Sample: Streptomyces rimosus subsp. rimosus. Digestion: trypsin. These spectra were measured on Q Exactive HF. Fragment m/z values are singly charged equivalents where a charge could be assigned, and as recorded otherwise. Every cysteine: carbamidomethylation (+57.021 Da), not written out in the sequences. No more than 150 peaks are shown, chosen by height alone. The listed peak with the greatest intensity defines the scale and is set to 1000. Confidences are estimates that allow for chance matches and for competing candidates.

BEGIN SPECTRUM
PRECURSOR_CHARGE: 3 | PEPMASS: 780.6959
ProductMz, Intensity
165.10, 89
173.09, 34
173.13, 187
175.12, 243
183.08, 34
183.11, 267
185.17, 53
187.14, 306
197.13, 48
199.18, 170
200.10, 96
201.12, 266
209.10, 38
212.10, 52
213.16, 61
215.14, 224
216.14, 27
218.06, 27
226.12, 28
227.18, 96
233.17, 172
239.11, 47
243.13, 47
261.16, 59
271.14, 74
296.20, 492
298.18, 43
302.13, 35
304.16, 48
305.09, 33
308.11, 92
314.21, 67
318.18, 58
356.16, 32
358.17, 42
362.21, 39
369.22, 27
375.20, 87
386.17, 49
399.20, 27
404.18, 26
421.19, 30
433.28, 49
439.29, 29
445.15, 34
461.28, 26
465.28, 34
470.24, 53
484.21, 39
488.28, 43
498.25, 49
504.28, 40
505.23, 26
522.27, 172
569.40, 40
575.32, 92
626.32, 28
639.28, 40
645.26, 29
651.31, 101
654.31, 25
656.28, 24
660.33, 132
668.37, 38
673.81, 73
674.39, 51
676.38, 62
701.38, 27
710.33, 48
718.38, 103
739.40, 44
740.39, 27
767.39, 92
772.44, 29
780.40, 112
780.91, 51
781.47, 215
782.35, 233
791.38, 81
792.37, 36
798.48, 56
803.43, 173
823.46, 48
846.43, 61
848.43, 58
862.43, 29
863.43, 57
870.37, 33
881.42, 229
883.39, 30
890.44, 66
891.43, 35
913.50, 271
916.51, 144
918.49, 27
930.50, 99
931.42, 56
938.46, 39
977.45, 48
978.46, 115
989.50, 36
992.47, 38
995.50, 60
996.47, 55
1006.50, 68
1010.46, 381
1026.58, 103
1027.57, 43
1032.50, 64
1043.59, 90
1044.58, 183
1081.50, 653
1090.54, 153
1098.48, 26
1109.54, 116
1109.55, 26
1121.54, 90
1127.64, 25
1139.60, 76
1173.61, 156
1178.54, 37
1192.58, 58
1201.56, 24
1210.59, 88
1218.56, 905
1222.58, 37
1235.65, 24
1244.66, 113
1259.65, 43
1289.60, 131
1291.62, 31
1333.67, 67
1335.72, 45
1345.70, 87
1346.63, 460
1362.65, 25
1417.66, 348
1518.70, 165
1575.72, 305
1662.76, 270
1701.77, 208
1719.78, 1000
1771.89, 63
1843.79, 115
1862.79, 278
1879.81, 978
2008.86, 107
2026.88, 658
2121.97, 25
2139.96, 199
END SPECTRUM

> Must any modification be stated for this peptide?
No reportable modification.

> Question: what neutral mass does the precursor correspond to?
Result 2339.066 Da; calc: (m/z − 1.00728) × 3.

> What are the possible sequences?
VTLFCGSGTAGAHAEVMEFAER
Estimated confidence: high, 99%
Competing matches: nothing close

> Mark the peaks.
173.09 [TA internal] | 173.13 [a2] | 175.12 [y1] | 183.11 [b2-18] | 187.14 [TL-28 internal] | 197.13 [TL-18 internal] | 200.10 [AGA internal] | 201.12 [b2] | 209.10 [AH internal] | 215.14 [TL internal] | 216.14 [TL internal iso1] | 218.06 [CG internal] | 233.17 [LF-28 internal] | 261.16 [LF internal] | 296.20 [b3-18] | 304.16 [y2] | 305.09 [CGS internal] | 308.11 [FC internal] | 314.21 [b3] | 358.17 [y3-17] | 362.21 [TLF internal] | 375.20 [y3] | 421.19 [LFC internal] | 433.28 [a4] | 461.28 [b4] | 522.27 [y4] | 651.31 [y5] | 673.81 [y12^2+] | 782.35 [y6] | 881.42 [y7] | 1010.46 [y8] | 1081.50 [y9] | 1218.56 [y10] | 1289.60 [y11] | 1346.63 [y12] | 1417.66 [y13] | 1518.70 [y14] | 1575.72 [y15] | 1662.76 [y16] | 1701.77 [y17-18] | 1719.78 [y17] | 1862.79 [y18-17] | 1879.81 [y18] | 2008.86 [y19-18] | 2026.88 [y19] | 2139.96 [y20]

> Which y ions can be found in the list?
y1, y2, y3, y4, y5, y6, y7, y8, y9, y10, y11, y12, y13, y14, y15, y16, y17, y18, y19 and y20.